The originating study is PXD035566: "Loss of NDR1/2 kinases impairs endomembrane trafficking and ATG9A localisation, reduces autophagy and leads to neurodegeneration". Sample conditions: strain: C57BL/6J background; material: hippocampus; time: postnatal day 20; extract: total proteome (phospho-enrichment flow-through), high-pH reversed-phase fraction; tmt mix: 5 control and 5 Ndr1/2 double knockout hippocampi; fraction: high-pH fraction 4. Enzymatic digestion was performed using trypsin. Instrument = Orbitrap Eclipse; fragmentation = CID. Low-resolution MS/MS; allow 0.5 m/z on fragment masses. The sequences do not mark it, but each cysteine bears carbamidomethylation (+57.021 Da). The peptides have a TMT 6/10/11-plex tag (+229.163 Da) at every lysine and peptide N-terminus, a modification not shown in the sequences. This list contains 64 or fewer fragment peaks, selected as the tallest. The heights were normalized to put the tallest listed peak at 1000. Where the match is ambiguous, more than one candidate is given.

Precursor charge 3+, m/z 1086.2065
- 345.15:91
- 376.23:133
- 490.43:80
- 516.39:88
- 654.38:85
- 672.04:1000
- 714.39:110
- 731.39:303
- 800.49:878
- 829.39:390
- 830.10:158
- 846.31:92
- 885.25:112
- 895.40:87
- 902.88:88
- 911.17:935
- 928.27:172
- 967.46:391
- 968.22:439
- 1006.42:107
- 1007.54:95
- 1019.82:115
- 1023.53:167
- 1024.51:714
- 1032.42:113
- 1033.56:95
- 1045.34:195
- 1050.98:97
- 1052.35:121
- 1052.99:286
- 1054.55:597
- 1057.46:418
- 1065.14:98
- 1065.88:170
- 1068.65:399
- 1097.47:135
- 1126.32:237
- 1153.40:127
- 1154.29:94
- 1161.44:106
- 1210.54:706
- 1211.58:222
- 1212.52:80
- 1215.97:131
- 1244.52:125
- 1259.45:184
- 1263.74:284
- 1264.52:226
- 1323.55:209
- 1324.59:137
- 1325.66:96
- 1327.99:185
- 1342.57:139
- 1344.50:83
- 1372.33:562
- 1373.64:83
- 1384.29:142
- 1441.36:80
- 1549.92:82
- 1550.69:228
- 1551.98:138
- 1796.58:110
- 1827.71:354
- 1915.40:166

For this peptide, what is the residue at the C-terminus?
Lysine, K.

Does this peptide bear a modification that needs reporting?
The answer is no.

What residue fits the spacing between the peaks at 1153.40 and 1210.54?
The separation is 57.14, consistent with glycine (G) at residue mass 57.02.

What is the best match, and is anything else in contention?
#1 ATNPSNRQEDWEYIIGFCDQINK | almost certain

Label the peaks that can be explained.
376.23: y1 +K, 490.43: y2 +N, 731.39: y4 +QI, 846.31: y5 +D, 1006.42: y6 +C, 1153.40: y7 +F, 1210.54: y8 +G, 1323.55: y9 +I, 800.49: y11++ +YI, 516.39: b3 +ATN, 1342.57: b10, 672.04: b10++, 829.39: b12++ +WE, 911.17: b13++ +Y, 967.46: b14++ +I, 1052.99: b16++ +IG, 1126.32: b17++ +F, 1263.74: b19++ +CD, 1327.99: b20++ +Q, 1384.29: b21++ +I, 1441.36: b22++ +N, 714.39: y4-NH3, 1154.29: y7 iso1, 1211.58: y8 iso1

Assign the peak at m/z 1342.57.
The peak at m/z 1342.57 is assigned to b10, which represents the first 10 residues (ATNPSNRQED), charge 1+.

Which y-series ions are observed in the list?
y1, y2, y4, y5, y6, y7, y8, y9 and y11.